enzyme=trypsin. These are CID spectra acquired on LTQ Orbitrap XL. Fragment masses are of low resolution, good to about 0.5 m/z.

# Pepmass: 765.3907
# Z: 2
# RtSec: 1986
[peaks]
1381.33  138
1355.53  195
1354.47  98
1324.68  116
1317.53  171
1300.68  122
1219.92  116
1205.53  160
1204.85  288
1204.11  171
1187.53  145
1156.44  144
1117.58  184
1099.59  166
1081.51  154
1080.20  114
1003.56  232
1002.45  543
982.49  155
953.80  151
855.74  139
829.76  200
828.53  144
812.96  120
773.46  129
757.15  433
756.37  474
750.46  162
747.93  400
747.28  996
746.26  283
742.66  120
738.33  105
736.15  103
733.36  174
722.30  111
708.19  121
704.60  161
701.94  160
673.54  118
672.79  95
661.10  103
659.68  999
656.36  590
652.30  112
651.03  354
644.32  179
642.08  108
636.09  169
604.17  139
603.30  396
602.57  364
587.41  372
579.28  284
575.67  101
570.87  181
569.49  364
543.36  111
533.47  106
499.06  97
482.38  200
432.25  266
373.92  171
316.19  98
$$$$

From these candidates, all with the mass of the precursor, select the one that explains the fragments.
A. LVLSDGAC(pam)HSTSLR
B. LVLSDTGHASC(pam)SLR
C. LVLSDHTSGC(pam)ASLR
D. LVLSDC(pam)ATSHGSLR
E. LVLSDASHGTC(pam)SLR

Best fit: D

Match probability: 90%
Marked peaks:
432.25 → y4
569.49 → y5
656.36 → y6
828.53 → y8
1002.45 → y9
1117.58 → y10
602.57 → y11^2+
1317.53 → y12
659.68 → y12^2+
773.46 → b7
1355.53 → b13
1099.59 → y10-H2O
1187.53 → y11-NH3
1300.68 → y12-NH3
756.37 → precursor-H2O^2+
1003.56 → y9 13C